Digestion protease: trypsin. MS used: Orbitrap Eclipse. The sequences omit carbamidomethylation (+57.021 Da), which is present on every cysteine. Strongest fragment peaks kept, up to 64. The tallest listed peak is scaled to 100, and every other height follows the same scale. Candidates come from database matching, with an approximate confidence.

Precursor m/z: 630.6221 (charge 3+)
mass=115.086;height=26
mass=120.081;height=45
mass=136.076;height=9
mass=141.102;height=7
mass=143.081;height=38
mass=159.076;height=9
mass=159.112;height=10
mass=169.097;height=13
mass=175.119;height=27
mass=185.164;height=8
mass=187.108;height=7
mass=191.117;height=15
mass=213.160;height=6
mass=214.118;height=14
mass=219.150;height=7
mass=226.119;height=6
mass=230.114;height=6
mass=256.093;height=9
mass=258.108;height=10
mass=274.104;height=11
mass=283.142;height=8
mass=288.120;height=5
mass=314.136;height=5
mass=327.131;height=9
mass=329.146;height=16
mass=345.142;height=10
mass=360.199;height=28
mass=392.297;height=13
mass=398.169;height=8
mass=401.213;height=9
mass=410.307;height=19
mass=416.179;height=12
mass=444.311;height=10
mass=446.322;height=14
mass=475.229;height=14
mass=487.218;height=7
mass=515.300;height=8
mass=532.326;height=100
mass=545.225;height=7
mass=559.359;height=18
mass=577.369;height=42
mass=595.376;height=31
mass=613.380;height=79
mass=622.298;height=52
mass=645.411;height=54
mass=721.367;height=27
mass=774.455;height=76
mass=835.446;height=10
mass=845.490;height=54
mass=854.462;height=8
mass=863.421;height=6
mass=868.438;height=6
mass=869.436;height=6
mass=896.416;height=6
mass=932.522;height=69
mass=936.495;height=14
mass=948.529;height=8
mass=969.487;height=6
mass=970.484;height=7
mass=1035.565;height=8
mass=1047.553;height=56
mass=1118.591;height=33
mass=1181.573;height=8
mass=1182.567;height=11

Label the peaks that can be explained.
immonium F = 120.081, y1 = 175.119, a2 = 191.117, y3 = 360.199, y4 = 475.229, y5 = 622.298, y6 = 721.367, y7 = 868.438, y7 M+1 = 869.436, y8 = 969.487, y8 M+1 = 970.484, y10 = 1181.573

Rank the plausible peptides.
AFSAACTPDTFVFDGQR, almost certain, 99%
Probable co-eluting peptide: AAADSAELPLFR [z=2] - b2 = 143.081, b3 = 214.118, b4 = 329.146, b5 = 416.179, b6 = 487.218, y4 = 532.326, y5 = 645.411, y6 = 774.455, y7 = 845.490, y8 = 932.522, y9 = 1047.553, y10 = 1118.591